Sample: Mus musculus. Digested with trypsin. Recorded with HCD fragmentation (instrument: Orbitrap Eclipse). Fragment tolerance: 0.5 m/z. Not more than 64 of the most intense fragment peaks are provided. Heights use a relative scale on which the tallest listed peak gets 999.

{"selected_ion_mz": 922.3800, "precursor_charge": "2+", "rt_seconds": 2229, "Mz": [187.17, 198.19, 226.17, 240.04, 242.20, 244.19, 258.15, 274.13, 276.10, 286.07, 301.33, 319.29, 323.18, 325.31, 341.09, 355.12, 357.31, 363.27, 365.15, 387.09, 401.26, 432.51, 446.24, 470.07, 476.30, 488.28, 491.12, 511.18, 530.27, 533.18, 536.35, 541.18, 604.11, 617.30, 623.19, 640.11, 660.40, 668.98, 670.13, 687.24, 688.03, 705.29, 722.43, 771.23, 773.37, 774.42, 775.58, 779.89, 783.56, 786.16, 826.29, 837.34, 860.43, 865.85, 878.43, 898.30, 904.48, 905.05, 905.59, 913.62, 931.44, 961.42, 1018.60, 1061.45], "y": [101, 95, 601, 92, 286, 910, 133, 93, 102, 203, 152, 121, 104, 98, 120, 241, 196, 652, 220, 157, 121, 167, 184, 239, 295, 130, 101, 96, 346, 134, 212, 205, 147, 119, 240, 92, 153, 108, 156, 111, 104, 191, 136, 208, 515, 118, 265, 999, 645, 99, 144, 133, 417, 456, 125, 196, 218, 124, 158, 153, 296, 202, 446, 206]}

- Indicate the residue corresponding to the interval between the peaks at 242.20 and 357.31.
  Observed difference: 115.11. Matching residue: aspartate (D). Residue mass: 115.03.

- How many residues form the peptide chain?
  Its length is 15 residues.

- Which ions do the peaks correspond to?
  m/z 276.10: y2 +EK
m/z 363.27: y3 +S
m/z 476.30: y4 +I
m/z 783.56: y6 +C(+57.02)F
m/z 898.30: y7 +D
m/z 865.85: y14++
m/z 242.20: b2 +LK
m/z 357.31: b3 +D
m/z 1061.45: b9
m/z 258.15: y2-H2O
m/z 913.62: prec-H2O++

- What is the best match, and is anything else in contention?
    LKDEDDDDDC(+57.02)FISEK [99%]

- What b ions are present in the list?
  b2, b3 and b9.

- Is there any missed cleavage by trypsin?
  1, located after K2.

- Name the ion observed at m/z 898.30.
  For m/z 898.30, the assignment is y7: the last 7 residues (DCFISEK), charge 1+.